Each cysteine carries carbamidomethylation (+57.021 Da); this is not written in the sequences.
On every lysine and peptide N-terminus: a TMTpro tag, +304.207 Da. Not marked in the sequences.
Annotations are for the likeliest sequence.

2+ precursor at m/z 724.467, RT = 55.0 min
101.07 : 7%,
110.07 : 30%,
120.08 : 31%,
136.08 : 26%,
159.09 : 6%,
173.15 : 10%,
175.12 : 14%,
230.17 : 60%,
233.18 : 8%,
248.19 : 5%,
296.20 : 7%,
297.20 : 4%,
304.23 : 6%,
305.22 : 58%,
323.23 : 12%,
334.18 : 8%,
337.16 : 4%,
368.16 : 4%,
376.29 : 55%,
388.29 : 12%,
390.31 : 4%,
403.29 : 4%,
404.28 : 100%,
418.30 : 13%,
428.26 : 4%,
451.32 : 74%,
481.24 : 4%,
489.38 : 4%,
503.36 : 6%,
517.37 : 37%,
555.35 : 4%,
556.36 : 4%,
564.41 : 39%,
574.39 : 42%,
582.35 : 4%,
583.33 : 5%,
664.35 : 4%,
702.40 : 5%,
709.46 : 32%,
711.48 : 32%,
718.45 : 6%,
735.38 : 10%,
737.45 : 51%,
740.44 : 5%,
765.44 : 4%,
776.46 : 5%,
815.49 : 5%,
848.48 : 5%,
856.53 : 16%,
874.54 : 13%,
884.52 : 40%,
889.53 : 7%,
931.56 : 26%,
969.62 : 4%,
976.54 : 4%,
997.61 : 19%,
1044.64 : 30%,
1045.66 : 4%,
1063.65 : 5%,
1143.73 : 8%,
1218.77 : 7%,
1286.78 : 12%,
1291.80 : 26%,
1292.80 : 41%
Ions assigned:
y1 +K	451.32
y2 +L	564.41
y3 +F	711.48
y4 +Y	874.54
y5 +G	931.56
y6 +L	1044.64
b1 +V	404.28
b2 +L	517.37
b3 +G	574.39
b4 +Y	737.45
b5 +F	884.52
b6 +L	997.61
y4-H2O	856.53
a1	376.29
a2	489.38
a4	709.46
a6	969.62
LGY internal	334.18
GYF internal	368.16
LGYF internal	481.24
F immonium	120.08
Y immonium	136.08
cleaved tag	305.22
Likeliest peptide: VLGYFLK
Probability: 99%
Modifications: only the fixed ones
Molecular formula: C59[13C]14H116N10[15N]4O15
Calculated monoisotopic mass: 1446.9096 Da
Matched intensity: 65%
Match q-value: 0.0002
Species: Mus musculus
Neutral mass: 1446.919 Da
Stretches of unproven order: none

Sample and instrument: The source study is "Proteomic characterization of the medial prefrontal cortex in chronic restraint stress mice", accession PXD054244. The sample is from Mus musculus. Medial prefrontal cortex lysed in SDS buffer with protease inhibitors, reduced with DTT, alkylated with iodoacetamide, acetone precipitated, digested, TMT labelled; LC-MS/MS on Orbitrap Fusion Lumos. Experimental condition: material: medial prefrontal cortex. Enzyme: trypsin. MS used: Orbitrap Fusion Lumos.